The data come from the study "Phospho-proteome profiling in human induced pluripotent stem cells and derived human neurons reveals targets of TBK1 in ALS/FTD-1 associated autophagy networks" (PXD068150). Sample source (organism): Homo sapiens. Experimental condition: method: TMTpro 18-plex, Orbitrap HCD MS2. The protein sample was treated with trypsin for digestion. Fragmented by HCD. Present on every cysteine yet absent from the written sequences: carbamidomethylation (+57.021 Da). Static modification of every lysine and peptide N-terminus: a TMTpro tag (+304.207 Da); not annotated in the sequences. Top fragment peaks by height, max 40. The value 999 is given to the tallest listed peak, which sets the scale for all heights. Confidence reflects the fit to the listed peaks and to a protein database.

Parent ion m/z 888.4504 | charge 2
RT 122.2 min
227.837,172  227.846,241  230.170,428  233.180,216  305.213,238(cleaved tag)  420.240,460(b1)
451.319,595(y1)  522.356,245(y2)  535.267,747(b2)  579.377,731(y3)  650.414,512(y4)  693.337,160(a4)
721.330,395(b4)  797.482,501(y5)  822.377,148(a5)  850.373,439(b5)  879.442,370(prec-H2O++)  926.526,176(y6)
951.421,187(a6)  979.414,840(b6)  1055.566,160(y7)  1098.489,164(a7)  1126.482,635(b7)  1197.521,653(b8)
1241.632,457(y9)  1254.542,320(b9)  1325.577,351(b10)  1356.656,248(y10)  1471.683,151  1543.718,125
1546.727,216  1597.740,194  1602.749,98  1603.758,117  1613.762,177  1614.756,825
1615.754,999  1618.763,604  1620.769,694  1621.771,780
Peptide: DDGEEEFAGAK (near certain, 99%)
Calculated mass: 1774.8871 Da
Intensity explained: 62%
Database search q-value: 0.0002
Protein match: Cell cycle and apoptosis regulator protein 2 (CCAR2, Q8N163)
Neutral mass: 1774.886 Da